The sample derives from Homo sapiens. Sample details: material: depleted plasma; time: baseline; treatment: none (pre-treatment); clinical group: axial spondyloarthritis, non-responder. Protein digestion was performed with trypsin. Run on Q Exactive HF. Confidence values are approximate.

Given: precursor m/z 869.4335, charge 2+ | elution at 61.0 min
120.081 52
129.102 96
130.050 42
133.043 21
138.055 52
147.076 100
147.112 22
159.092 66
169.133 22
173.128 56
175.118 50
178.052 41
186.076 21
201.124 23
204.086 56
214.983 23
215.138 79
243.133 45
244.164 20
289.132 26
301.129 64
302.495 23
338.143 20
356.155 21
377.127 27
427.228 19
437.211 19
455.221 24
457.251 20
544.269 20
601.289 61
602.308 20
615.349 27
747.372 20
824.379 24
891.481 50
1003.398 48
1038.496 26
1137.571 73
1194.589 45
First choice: FSC(cam)KPGFTIVGPNSVQ
Match confidence: 0.90
Also possible: none in contention
Elemental formula: C78H120N20O23S
Monoisotopic mass: 1736.8556 Da
Mass error: -1.8 ppm
Explained intensity: 34%
Bond coverage: 5 of 15
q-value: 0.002
Species: Homo sapiens
Observed mass: 1736.852 Da
Residues whose order the peaks leave open: F1-F7, T8-I9, P12-V15
Peak annotations: [(147.076, "y1"), (544.269, "y5"), (601.289, "y6"), (824.379, "b7"), (1038.496, "b9"), (1137.571, "b10"), (1194.589, "b11"), (130.050, "y1-NH3"), (377.127, "b3-H2O"), (356.155, "internal GPNS"), (615.349, "internal PGFTIV"), (120.081, "immonium F"), (133.043, "immonium C(cam)")]